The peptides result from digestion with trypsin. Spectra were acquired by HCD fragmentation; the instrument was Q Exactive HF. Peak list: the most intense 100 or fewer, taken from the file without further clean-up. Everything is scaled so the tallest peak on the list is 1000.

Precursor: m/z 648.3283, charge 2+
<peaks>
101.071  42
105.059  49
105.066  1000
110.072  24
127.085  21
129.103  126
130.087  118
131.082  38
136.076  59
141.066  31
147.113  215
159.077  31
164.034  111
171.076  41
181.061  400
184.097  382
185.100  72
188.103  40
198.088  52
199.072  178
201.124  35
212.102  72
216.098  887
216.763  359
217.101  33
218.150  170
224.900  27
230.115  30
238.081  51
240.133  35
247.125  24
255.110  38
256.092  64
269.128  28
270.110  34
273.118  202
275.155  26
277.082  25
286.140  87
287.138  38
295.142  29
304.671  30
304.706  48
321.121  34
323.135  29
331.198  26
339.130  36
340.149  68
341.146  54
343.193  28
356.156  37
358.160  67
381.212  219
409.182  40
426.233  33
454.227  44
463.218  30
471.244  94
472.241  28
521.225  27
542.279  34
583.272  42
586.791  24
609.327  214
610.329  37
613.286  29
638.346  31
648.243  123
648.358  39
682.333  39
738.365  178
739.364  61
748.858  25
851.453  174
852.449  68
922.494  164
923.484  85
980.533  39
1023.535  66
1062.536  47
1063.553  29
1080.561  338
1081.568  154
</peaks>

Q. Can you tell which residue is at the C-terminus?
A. The residue is lysine (K).

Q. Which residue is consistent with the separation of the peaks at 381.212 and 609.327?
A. Gap 228.115: lysine (K) with succinylation, residue mass 228.111.

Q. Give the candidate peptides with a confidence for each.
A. SQGTALEK[+100.0160]YAK (0.99)

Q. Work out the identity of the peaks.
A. imm. Q at 101.071 | y1-H2O+ at 129.103 | y1-NH3+ at 130.087 | GT-CO internal at 131.082 | imm. Y at 136.076 | GT-H2O internal at 141.066 | y1+ at 147.113 | GT internal at 159.077 | a2+ at 188.103 | b2-H2O+ at 198.088 | b2-NH3+ at 199.072 | y2-NH3+ at 201.124 | GTA-H2O internal at 212.102 | b2+ at 216.098 | b2+ 13C at 217.101 | y2+ at 218.150 | GTA internal at 230.115 | b3-H2O+ at 255.110 | b3-NH3+ at 256.092 | b3+ at 273.118 | QGT internal at 287.138 | EK[+100.0160]-H2O internal at 340.149 | b4-H2O+ at 356.156 | EK[+100.0160] internal at 358.160 | y3+ at 381.212 | y6++ at 426.233 | K[+100.0160]YA internal at 463.218 | LEK[+100.0160] internal at 471.244 | EK[+100.0160]Y internal at 521.225 | y4+ at 609.327 | y4+ 13C at 610.329 | y5+ at 738.365 | y5+ 13C at 739.364 | y6+ at 851.453 | y6+ 13C at 852.449 | y7+ at 922.494 | y8+ at 1023.535 | y9-H2O+ at 1062.536 | y9+ at 1080.561 | y9+ 13C at 1081.568